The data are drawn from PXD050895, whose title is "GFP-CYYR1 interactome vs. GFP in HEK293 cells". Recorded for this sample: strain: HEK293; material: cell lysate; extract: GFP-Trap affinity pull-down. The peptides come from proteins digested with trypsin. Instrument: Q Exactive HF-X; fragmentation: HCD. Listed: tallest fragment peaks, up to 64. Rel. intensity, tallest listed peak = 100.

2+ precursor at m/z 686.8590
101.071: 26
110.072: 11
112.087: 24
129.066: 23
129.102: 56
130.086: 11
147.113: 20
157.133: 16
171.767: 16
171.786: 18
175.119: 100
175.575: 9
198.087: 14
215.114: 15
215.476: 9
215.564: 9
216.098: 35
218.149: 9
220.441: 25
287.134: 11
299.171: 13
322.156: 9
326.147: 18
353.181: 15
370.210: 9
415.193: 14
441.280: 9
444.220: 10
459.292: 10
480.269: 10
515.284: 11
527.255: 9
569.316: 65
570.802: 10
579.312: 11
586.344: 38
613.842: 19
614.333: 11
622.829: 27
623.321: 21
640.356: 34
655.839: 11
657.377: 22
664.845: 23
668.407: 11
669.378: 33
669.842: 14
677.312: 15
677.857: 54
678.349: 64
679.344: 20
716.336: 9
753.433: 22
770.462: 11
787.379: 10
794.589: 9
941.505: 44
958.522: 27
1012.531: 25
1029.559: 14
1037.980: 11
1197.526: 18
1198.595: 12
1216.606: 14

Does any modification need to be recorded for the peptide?
Negative.

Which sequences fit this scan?
#1 GASQAGMLAPGTRR: 99%

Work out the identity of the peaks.
| m/z | ion |
|---|---|
| 175.12 | y1 |
| 569.32 | y5-NH3 |
| 678.35 | prec-NH3^2 |
| 677.86 | prec-H2O^2 |
| 941.51 | y9-NH3 |
| 586.34 | y5 |
| 216.10 | b3 |
| 640.36 | y6-NH3 |
| 622.83 | y12^2 |
| 958.52 | y9 |
| 101.07 | a2 |
| 1012.53 | y10-NH3 |
| 112.09 | immonium R-NH3 |
| 129.07 | b2 |
| 657.38 | y6 |
| 753.43 | y7-NH3 |
| 326.15 | b4-H2O |
| 1029.56 | y10 |
| 415.19 | b5 |
| 198.09 | b3-H2O |
| 1198.60 | b13 |
| 515.28 | y10^2 |
| 770.46 | y7 |
| 287.13 | ASQ internal |
| 579.31 | y11^2 |
| 570.80 | y11-NH3^2 |
| 787.38 | b9 |
| 716.34 | b8 |

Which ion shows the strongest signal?
m/z 175.119 is due to y1, that is, the last residue (R), charge 1+.